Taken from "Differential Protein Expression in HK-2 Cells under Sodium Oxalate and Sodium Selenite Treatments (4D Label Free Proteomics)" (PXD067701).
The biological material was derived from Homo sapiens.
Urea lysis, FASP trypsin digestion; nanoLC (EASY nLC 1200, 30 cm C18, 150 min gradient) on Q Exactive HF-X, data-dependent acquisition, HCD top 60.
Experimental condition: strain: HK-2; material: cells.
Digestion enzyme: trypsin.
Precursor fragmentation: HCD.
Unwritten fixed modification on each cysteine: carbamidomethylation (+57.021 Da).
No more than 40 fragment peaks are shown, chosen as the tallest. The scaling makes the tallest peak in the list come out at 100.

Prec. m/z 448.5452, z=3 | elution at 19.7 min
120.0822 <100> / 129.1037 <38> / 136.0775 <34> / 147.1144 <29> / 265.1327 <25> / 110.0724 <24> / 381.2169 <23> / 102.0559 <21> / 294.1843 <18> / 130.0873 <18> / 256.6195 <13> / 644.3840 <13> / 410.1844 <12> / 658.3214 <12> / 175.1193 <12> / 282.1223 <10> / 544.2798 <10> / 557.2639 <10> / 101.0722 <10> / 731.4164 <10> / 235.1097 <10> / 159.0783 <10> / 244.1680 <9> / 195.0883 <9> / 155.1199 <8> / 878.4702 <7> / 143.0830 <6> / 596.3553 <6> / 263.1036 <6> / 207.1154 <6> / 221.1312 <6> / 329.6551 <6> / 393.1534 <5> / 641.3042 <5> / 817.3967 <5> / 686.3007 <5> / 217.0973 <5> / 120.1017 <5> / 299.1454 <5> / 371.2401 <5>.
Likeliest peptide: SGHQFENYSFK, secure
PTMs: none
Monoisotopic mass: 1342.5942 Da
Cleavages seen: 7 of 10
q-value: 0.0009
Source protein: Insulin-like growth factor 2 mRNA-binding protein 2 (IGF2BP2, Q9Y6M1)
Position in protein: 141-151
Termini: one end was not made by the enzyme
Order not fixed by the main ion series: S1-H3, F5-E6
Interpreted peaks:
101.0722: Imm-Q
102.0559: Imm-E
110.0724: Imm-H
120.0822: Imm-F
129.1037: y1-H2O
130.0873: y1-NH3
136.0775: Imm-Y
147.1144: y1
195.0883: internal-GH
207.1154: internal-SF-CO
217.0973: internal-SF-H2O
235.1097: internal-SF
282.1223: b3
294.1843: y2
381.2169: y3
393.1534: b4-NH3
410.1844: b4
544.2798: y4
641.3042: y5-NH3
658.3214: y5
686.3007: b6